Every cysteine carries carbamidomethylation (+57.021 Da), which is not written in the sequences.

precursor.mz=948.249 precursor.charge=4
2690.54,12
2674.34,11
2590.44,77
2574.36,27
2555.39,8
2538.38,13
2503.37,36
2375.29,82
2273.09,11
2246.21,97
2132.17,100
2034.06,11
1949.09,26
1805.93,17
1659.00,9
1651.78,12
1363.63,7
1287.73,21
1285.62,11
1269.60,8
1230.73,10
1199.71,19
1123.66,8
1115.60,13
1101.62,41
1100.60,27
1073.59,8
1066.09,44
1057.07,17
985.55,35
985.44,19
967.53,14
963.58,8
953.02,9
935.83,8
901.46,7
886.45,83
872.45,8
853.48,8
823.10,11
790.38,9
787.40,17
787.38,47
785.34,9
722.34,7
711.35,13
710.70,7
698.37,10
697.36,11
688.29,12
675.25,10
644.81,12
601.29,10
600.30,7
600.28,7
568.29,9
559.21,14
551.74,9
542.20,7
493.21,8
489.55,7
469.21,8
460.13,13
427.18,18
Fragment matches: 559.21 = y10 2+, 1230.73 = y11, 2690.54 = y24, 935.83 = y25 3+, 872.45 = b8, 985.55 = b9, 493.21 = b9 2+, 1100.60 = b10, 601.29 = b11 2+, 1066.09 = b19 2+, 711.35 = b19 3+, 2246.21 = b20, 1123.66 = b20 2+, 787.38 = b21 3+, 568.29 = y5-H2O, 697.36 = y6-NH3, 901.46 = y16-H2O 2+, 967.53 = b9-H2O, 1057.07 = b19-H2O 2+
Hits:
* EFVGKPTILDTINKTELACN[Deamidated]NTVIGSQMQLQLGR (35%)
* EFVGKPTILDTINKTELACNNTVIGSQMQLQLGR isolated at M+1 (20%)
* EFVGKPTILDTINKTELACNN[Deamidated]TVIGSQMQLQLGR (15%)
* EFVGKPTILDTIN[Deamidated]KTELACNNTVIGSQMQLQLGR (10%)
* none of these (20%)
Precursor neutral mass: 3788.967 Da

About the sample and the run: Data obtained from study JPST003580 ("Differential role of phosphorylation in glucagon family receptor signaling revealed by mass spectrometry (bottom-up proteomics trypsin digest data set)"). Sample origin: Homo sapiens. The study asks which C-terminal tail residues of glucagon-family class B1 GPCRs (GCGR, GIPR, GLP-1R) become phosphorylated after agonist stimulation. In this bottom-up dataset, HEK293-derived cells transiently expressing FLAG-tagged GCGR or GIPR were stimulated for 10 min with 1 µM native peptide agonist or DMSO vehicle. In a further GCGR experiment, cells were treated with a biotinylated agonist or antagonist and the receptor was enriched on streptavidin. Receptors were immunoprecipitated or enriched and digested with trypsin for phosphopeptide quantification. Sample details: strain: FreeStyle 293-F; material: cells; treatment: vehicle (DMSO); time: 10 min. Proteolysis: trypsin. MS2 resolution: low (0.5 m/z tolerance).